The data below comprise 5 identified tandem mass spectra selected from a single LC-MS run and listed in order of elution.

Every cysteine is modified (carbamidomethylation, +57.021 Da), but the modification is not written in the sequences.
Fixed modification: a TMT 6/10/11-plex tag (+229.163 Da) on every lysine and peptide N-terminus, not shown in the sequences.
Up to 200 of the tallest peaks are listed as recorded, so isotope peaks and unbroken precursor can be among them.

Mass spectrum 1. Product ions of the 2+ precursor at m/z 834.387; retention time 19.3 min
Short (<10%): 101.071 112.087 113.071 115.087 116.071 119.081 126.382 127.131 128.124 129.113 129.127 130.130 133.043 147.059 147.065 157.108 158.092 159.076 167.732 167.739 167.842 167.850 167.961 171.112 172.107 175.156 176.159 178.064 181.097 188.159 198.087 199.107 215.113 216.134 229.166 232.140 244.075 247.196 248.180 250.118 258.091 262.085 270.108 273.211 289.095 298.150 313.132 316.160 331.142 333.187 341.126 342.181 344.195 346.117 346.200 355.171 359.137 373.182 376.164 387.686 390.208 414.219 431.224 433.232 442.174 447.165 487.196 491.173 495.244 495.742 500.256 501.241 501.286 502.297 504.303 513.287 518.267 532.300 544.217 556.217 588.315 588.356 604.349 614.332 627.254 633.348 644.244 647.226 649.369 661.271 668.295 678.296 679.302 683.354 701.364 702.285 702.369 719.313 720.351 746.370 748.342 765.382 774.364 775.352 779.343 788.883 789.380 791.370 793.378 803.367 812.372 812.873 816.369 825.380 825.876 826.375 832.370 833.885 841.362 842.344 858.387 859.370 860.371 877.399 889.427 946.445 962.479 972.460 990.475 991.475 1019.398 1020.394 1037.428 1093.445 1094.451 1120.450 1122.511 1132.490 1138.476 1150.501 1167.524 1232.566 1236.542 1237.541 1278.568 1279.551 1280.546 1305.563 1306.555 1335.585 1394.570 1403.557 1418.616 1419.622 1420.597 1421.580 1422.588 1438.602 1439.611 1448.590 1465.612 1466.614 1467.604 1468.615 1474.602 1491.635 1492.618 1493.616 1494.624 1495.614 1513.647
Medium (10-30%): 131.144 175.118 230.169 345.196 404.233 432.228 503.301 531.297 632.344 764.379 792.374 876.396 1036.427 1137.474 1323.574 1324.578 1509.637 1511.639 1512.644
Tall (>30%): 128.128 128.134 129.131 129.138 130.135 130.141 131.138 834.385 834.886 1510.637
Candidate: DSVTCPTCQGTGR
Est. probability: 0.99
Calculated mass: 1666.7606 Da
Share of listed intensity explained: 78%
Backbone bonds with an ion: 12 of 12
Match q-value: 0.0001
Precursor neutral mass: 1666.759 Da
Assigned peaks: 175.118 -> y1, 232.140 -> y2, 333.187 -> y3, 390.208 -> y4, 518.267 -> y5, 678.296 -> y6, 779.343 -> y7, 876.396 -> y8, 1036.427 -> y9, 1137.474 -> y10, 1236.542 -> y11, 1323.574 -> y12, 345.196 -> b1, 432.228 -> b2, 531.297 -> b3, 632.344 -> b4, 792.374 -> b5, 889.427 -> b6, 990.475 -> b7, 1150.501 -> b8, 1278.568 -> b9, 1335.585 -> b10, 157.108 -> y1-H2O, 158.092 -> y1-NH3, 215.113 -> y2-NH3, 316.160 -> y3-NH3, 373.182 -> y4-NH3, 500.256 -> y5-H2O, 501.241 -> y5-NH3, 661.271 -> y6-NH3, 331.142 -> y6-NH3++, 858.387 -> y8-H2O, 859.370 -> y8-NH3, 1019.398 -> y9-NH3, 1120.450 -> y10-NH3, 1305.563 -> y12-H2O, 1306.555 -> y12-NH3, 414.219 -> b2-H2O, 513.287 -> b3-H2O, 614.332 -> b4-H2O, 774.364 -> b5-H2O, 972.460 -> b7-H2O, 1132.490 -> b8-H2O, 1418.616 -> b11-H2O, 404.233 -> a2, 503.301 -> a3, 604.349 -> a4, 764.379 -> a5, 962.479 -> a7, 1122.511 -> a8, 825.380 -> parent-H2O++, 834.385 -> parent++, 159.076 -> int GT, 171.112 -> int PT-CO, 181.097 -> int PT-H2O, 199.107 -> int PT, 244.075 -> int TC-H2O, 258.091 -> int CP, 262.085 -> int TC, 289.095 -> int CQ, 341.126 -> int TCP-H2O, 346.117 -> int CQG, 359.137 -> int TCP, 447.165 -> int TCQG, 487.196 -> int PTCQ, 544.217 -> int PTCQG, 101.071 -> immonium Q, 112.087 -> immonium R-NH3, 129.113 -> immonium R, 133.043 -> immonium C(cam), 230.169 -> whole tag, 127.131 -> reporter ion, 128.124 -> reporter ion, 128.128 -> reporter ion, 128.134 -> reporter ion, 129.127 -> reporter ion, 129.131 -> reporter ion, 129.138 -> reporter ion, 130.130 -> reporter ion, 130.135 -> reporter ion, 130.141 -> reporter ion, 131.138 -> reporter ion, 131.144 -> reporter ion, 346.200 -> b1 iso1, 433.232 -> b2 iso1, 504.303 -> a3 iso1, 532.300 -> b3 iso1, 633.348 -> b4 iso1, 679.302 -> y6 iso1, 765.382 -> a5 iso1, 793.378 -> b5 iso1, 825.876 -> parent-H2O++ iso1, 826.375 -> parent-H2O++ iso2, 834.886 -> parent++ iso1, 860.371 -> y8-NH3 iso1, 877.399 -> y8 iso1, 991.475 -> b7 iso1, 1020.394 -> y9-NH3 iso1, 1037.428 -> y9 iso1, 1138.476 -> y10 iso1, 1237.541 -> y11 iso1, 1324.578 -> y12 iso1, 1419.622 -> b11-H2O iso1

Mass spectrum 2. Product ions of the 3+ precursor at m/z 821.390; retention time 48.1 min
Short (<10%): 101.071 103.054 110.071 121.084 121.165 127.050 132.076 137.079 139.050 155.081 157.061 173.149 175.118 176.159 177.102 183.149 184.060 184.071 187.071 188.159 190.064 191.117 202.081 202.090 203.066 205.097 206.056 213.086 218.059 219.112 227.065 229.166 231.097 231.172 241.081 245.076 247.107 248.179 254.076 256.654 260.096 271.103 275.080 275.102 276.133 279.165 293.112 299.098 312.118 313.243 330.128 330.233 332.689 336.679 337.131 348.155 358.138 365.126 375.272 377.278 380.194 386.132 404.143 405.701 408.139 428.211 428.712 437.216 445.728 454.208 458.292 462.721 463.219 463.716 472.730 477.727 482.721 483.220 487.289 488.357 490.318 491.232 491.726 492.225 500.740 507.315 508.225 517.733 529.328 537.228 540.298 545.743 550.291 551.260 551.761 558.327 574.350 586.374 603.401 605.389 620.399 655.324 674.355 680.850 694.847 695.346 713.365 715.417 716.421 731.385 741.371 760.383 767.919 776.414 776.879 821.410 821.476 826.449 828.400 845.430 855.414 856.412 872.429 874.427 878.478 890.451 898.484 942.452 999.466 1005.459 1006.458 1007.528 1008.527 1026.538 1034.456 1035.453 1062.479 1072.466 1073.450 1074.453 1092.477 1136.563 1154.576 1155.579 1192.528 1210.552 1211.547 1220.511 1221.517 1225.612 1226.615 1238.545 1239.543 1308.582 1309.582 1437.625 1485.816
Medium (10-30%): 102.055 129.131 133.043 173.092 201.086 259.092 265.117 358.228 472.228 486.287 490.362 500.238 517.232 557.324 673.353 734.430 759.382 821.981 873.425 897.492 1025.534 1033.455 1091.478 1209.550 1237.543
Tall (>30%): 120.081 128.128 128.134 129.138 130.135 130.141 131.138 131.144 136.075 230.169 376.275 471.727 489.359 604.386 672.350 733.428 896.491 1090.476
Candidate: QQADSNCGFAEEYEDLK
Est. probability: 0.99
Calculated mass: 2461.1473 Da
Share of listed intensity explained: 81%
Backbone bonds with an ion: 16 of 16
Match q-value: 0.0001
Precursor neutral mass: 2461.148 Da
Assigned peaks: 376.275 -> y1, 489.359 -> y2, 604.386 -> y3, 733.428 -> y4, 896.491 -> y5, 1025.534 -> y6, 1154.576 -> y7, 1225.612 -> y8, 358.228 -> b1, 486.287 -> b2, 557.324 -> b3, 672.350 -> b4, 759.382 -> b5, 873.425 -> b6, 1033.455 -> b7, 1090.476 -> b8, 1237.543 -> b9, 1308.582 -> b10, 1437.625 -> b11, 586.374 -> y3-H2O, 715.417 -> y4-H2O, 878.478 -> y5-H2O, 1007.528 -> y6-H2O, 1136.563 -> y7-H2O, 540.298 -> b3-NH3, 655.324 -> b4-NH3, 741.371 -> b5-H2O, 855.414 -> b6-H2O, 1072.466 -> b8-H2O, 1073.450 -> b8-NH3, 1220.511 -> b9-NH3, 330.233 -> a1, 458.292 -> a2, 529.328 -> a3, 731.385 -> a5, 845.430 -> a6, 1005.459 -> a7, 1062.479 -> a8, 1209.550 -> a9, 173.092 -> int AE-CO, 177.102 -> int GF-CO, 184.071 -> int SN-H2O, 187.071 -> int AD, 190.064 -> int CG-CO, 191.117 -> int FA-CO, 201.086 -> int AE, 202.081 -> int SN, 203.066 -> int DS, 205.097 -> int GF, 218.059 -> int CG, 219.112 -> int FA, 227.065 -> int ED-H2O, 231.097 -> int EE-CO, 241.081 -> int EE-H2O, 245.076 -> int ED, 259.092 -> int EE, 265.117 -> int EY-CO, 275.080 -> int NC, 275.102 -> int EY-H2O, 276.133 -> int GFA, 293.112 -> int EY, 312.118 -> int AEE-H2O, 330.128 -> int AEE, 348.155 -> int FAE, 365.126 -> int CGF, 408.139 -> int YED, 101.071 -> immonium Q, 102.055 -> immonium E, 120.081 -> immonium F, 133.043 -> immonium C(cam), 136.075 -> immonium Y, 230.169 -> whole tag, 128.128 -> reporter ion, 128.134 -> reporter ion, 129.131 -> reporter ion, 129.138 -> reporter ion, 130.135 -> reporter ion, 130.141 -> reporter ion, 131.138 -> reporter ion, 131.144 -> reporter ion, 121.084 -> immonium F iso1, 137.079 -> immonium Y iso1, 202.090 -> int AE iso1, 231.172 -> whole tag iso1, 260.096 -> int EE iso1, 377.278 -> y1 iso1, 487.289 -> b2 iso1, 490.362 -> y2 iso1, 558.327 -> b3 iso1, 605.389 -> y3 iso1, 673.353 -> b4 iso1, 674.355 -> b4 iso2, 716.421 -> y4-H2O iso1, 734.430 -> y4 iso1, 760.383 -> b5 iso1, 856.412 -> b6-H2O iso1, 874.427 -> b6 iso1, 897.492 -> y5 iso1, 1006.458 -> a7 iso1, 1008.527 -> y6-H2O iso1, 1026.538 -> y6 iso1, 1034.456 -> b7 iso1, 1035.453 -> b7 iso2, 1074.453 -> b8-NH3 iso1, 1091.478 -> b8 iso1, 1092.477 -> b8 iso2, 1155.579 -> y7 iso1, 1210.552 -> a9 iso1, 1211.547 -> a9 iso2, 1221.517 -> b9-NH3 iso1, 1226.615 -> y8 iso1, 1238.545 -> b9 iso1, 1239.543 -> b9 iso2, 1309.582 -> b10 iso1

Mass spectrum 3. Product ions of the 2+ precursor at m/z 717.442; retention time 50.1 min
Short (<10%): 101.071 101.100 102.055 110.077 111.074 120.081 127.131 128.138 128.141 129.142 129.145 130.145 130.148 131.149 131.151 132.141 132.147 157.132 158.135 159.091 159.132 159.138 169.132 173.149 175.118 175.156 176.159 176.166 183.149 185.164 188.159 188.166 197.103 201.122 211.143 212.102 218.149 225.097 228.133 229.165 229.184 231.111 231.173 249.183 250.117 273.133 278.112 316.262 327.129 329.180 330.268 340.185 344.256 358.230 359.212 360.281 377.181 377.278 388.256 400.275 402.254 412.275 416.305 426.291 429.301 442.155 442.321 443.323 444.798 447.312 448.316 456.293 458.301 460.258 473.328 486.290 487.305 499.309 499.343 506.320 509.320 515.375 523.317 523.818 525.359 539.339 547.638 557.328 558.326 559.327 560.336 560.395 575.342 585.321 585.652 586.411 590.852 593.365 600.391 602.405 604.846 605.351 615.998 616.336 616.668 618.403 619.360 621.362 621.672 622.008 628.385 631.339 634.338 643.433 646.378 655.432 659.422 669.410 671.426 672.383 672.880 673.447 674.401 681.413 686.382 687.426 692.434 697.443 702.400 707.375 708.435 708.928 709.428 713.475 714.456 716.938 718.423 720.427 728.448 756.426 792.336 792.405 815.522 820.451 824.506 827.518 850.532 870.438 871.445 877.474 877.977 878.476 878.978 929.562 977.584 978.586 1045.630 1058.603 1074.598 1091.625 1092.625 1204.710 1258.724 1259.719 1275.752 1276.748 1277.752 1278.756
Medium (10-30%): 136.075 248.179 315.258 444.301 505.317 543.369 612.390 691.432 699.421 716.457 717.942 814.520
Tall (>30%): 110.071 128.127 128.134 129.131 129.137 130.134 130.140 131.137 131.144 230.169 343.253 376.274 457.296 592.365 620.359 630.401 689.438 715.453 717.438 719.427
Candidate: LNYVPLEK
Est. probability: 0.99
Calculated mass: 1432.8695 Da
Share of listed intensity explained: 70%
Backbone bonds with an ion: 7 of 7
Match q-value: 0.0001
Precursor neutral mass: 1432.869 Da
Assigned peaks: 376.274 -> y1, 505.317 -> y2, 618.403 -> y3, 715.453 -> y4, 358.230 -> y4++, 814.520 -> y5, 977.584 -> y6, 1091.625 -> y7, 343.253 -> b1, 457.296 -> b2, 620.359 -> b3, 719.427 -> b4, 929.562 -> b6, 1058.603 -> b7, 487.305 -> y2-H2O, 600.391 -> y3-H2O, 697.443 -> y4-H2O, 1074.598 -> y7-NH3, 702.400 -> b4-NH3, 315.258 -> a1, 429.301 -> a2, 592.365 -> a3, 691.432 -> a4, 708.435 -> parent-H2O++, 708.928 -> parent-NH3++, 717.438 -> parent++, 183.149 -> int PL-CO, 211.143 -> int PL, 250.117 -> int NY-CO, 278.112 -> int NY, 340.185 -> int PLE, 377.181 -> int NYV, 102.055 -> immonium E, 136.075 -> immonium Y, 230.169 -> whole tag, 127.131 -> reporter ion, 128.127 -> reporter ion, 128.134 -> reporter ion, 128.138 -> reporter ion, 128.141 -> reporter ion, 129.131 -> reporter ion, 129.137 -> reporter ion, 129.142 -> reporter ion, 129.145 -> reporter ion, 130.134 -> reporter ion, 130.140 -> reporter ion, 130.145 -> reporter ion, 130.148 -> reporter ion, 131.137 -> reporter ion, 131.144 -> reporter ion, 131.149 -> reporter ion, 131.151 -> reporter ion, 231.173 -> whole tag iso1, 316.262 -> a1 iso1, 344.256 -> b1 iso1, 377.278 -> y1 iso1, 458.301 -> b2 iso1, 506.320 -> y2 iso1, 593.365 -> a3 iso1, 621.362 -> b3 iso1, 692.434 -> a4 iso1, 709.428 -> parent-NH3++ iso1, 716.457 -> y4 iso1, 717.942 -> parent++ iso1, 720.427 -> b4 iso1, 815.522 -> y5 iso1, 978.586 -> y6 iso1, 1092.625 -> y7 iso1

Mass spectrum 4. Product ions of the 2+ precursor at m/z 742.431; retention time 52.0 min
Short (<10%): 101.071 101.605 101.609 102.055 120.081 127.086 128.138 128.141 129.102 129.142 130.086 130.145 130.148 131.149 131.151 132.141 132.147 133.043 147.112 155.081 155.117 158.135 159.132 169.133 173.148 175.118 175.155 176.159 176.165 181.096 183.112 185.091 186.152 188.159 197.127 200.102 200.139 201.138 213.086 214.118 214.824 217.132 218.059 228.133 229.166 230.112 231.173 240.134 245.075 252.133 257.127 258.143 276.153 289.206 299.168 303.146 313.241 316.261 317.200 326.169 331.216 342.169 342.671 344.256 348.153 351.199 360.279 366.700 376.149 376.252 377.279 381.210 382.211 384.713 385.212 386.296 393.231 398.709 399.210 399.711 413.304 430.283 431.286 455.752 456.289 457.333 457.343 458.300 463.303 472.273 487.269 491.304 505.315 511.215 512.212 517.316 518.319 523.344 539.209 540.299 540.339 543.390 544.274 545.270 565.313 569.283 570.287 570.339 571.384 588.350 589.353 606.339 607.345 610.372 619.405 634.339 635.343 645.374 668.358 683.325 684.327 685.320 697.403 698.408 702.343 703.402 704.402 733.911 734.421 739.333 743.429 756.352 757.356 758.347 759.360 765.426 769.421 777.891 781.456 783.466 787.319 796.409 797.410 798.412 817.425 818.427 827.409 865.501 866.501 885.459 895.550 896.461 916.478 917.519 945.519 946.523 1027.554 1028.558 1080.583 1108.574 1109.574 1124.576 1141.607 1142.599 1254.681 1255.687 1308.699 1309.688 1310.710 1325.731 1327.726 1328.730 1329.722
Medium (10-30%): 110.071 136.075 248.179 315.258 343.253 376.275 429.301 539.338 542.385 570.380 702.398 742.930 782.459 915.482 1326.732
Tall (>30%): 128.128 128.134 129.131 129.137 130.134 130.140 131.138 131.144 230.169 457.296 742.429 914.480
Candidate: LNLPDYYK
Est. probability: 0.99
Calculated mass: 1482.8488 Da
Share of listed intensity explained: 81%
Backbone bonds with an ion: 7 of 7
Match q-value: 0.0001
Precursor neutral mass: 1482.847 Da
Assigned peaks: 376.275 -> y1, 539.338 -> y2, 702.398 -> y3, 817.425 -> y4, 914.480 -> y5, 1027.554 -> y6, 1141.607 -> y7, 343.253 -> b1, 457.296 -> b2, 570.380 -> b3, 782.459 -> b5, 945.519 -> b6, 896.461 -> y5-H2O, 1124.576 -> y7-NH3, 765.426 -> b5-NH3, 315.258 -> a1, 429.301 -> a2, 542.385 -> a3, 733.911 -> parent-NH3++, 742.429 -> parent++, 185.091 -> int PD-CO, 200.139 -> int NL-CO, 213.086 -> int PD, 228.133 -> int NL, 326.169 -> int LPD, 376.149 -> int PDY, 539.209 -> int PDYY, 136.075 -> immonium Y, 230.169 -> whole tag, 128.128 -> reporter ion, 128.134 -> reporter ion, 128.138 -> reporter ion, 128.141 -> reporter ion, 129.131 -> reporter ion, 129.137 -> reporter ion, 129.142 -> reporter ion, 130.134 -> reporter ion, 130.140 -> reporter ion, 130.145 -> reporter ion, 130.148 -> reporter ion, 131.138 -> reporter ion, 131.144 -> reporter ion, 131.149 -> reporter ion, 131.151 -> reporter ion, 231.173 -> whole tag iso1, 316.261 -> a1 iso1, 344.256 -> b1 iso1, 377.279 -> y1 iso1, 458.300 -> b2 iso1, 540.339 -> y2 iso1, 543.390 -> a3 iso1, 571.384 -> b3 iso1, 703.402 -> y3 iso1, 704.402 -> y3 iso2, 742.930 -> parent++ iso1, 743.429 -> parent++ iso2, 783.466 -> b5 iso1, 818.427 -> y4 iso1, 915.482 -> y5 iso1, 916.478 -> y5 iso2, 946.523 -> b6 iso1, 1028.558 -> y6 iso1

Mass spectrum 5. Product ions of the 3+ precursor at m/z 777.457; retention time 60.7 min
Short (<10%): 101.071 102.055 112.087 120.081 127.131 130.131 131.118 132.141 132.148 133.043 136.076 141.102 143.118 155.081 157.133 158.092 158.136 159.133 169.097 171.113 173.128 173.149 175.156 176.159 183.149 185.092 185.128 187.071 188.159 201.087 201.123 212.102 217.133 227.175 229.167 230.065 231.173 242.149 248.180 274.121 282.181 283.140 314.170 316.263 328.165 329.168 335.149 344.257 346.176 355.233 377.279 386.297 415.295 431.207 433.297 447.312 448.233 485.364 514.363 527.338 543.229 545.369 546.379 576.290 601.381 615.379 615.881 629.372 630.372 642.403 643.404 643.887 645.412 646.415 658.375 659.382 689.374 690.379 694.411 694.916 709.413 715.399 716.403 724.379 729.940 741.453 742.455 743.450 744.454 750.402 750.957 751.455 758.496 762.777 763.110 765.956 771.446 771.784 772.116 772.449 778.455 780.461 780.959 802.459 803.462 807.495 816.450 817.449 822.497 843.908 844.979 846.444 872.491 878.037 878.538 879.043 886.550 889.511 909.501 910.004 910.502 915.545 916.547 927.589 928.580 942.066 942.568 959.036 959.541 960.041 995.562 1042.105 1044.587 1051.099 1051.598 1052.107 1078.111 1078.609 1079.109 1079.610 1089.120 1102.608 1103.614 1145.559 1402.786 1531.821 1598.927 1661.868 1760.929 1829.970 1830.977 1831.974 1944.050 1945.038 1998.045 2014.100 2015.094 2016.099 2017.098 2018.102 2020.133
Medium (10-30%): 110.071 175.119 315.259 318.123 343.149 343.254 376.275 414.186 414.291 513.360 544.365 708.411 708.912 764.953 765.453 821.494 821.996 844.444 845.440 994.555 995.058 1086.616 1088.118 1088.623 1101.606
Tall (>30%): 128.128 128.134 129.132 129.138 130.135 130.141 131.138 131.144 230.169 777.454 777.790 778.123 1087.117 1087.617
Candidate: LAVEETKGELLLQLCR
Est. probability: 0.99
Calculated mass: 2329.3445 Da
Share of listed intensity explained: 71%
Backbone bonds with an ion: 15 of 15
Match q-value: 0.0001
Precursor neutral mass: 2329.349 Da
Assigned peaks: 175.119 -> y1, 335.149 -> y2, 448.233 -> y3, 576.290 -> y4, 689.374 -> y5, 802.459 -> y6, 915.545 -> y7, 1044.587 -> y8, 1101.606 -> y9, 729.940 -> y10++, 780.461 -> y11++, 844.979 -> y12++, 909.501 -> y13++, 959.036 -> y14++, 994.555 -> y15++, 343.254 -> b1, 414.291 -> b2, 513.360 -> b3, 642.403 -> b4, 771.446 -> b5, 872.491 -> b6, 615.379 -> b7++, 643.887 -> b8++, 708.411 -> b9++, 764.953 -> b10++, 821.494 -> b11++, 878.037 -> b12++, 942.066 -> b13++, 158.092 -> y1-NH3, 318.123 -> y2-NH3, 431.207 -> y3-NH3, 315.259 -> a1, 386.297 -> a2, 485.364 -> a3, 743.450 -> a5, 777.454 -> parent+++, 143.118 -> int AV-CO, 171.113 -> int AV, 187.071 -> int GE, 227.175 -> int LL, 242.149 -> int LQ, 274.121 -> int LC, 355.233 -> int LLQ, 101.071 -> immonium Q, 102.055 -> immonium E, 112.087 -> immonium R-NH3, 133.043 -> immonium C(cam), 230.169 -> whole tag, 127.131 -> reporter ion, 128.128 -> reporter ion, 128.134 -> reporter ion, 129.132 -> reporter ion, 129.138 -> reporter ion, 130.131 -> reporter ion, 130.135 -> reporter ion, 130.141 -> reporter ion, 131.138 -> reporter ion, 131.144 -> reporter ion, 132.141 -> reporter ion iso1, 132.148 -> reporter ion iso1, 231.173 -> whole tag iso1, 316.263 -> a1 iso1, 344.257 -> b1 iso1, 415.295 -> b2 iso1, 514.363 -> b3 iso1, 615.881 -> b7++ iso1, 643.404 -> b4 iso1, 690.379 -> y5 iso1, 708.912 -> b9++ iso1, 709.413 -> b9++ iso2, 744.454 -> a5 iso1, 765.453 -> b10++ iso1, 765.956 -> b10++ iso2, 772.449 -> b5 iso1, 777.790 -> parent+++ iso1, 778.123 -> parent+++ iso2, 778.455 -> parent+++ iso3, 780.959 -> y11++ iso1, 803.462 -> y6 iso1, 821.996 -> b11++ iso1, 822.497 -> b11++ iso2, 878.538 -> b12++ iso1, 879.043 -> b12++ iso2, 910.004 -> y13++ iso1, 910.502 -> y13++ iso2, 916.547 -> y7 iso1, 942.568 -> b13++ iso1, 959.541 -> y14++ iso1, 960.041 -> y14++ iso2, 995.058 -> y15++ iso1, 995.562 -> y15++ iso2, 1102.608 -> y9 iso1, 1103.614 -> y9 iso2

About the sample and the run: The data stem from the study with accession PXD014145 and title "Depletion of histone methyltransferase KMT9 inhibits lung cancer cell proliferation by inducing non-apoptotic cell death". Sample origin: Homo sapiens. Cells lysed in RapiGest/HEPES, reduced (DTT), alkylated (iodoacetamide), two-step trypsin digestion, iST desalting, TMT-10plex labelling, high-pH reversed-phase fractionation; nanoLC C18 on Q Exactive Plus, DDA top-10. Sample conditions: strain: A549; material: cells; time: 3 days after transfection; medium: DMEM with 10% fetal calf serum; mixed conditions: siControl and siKMT9alpha knock-down, 4 replicates each. Digest: trypsin. MS2 fragmentation method: HCD.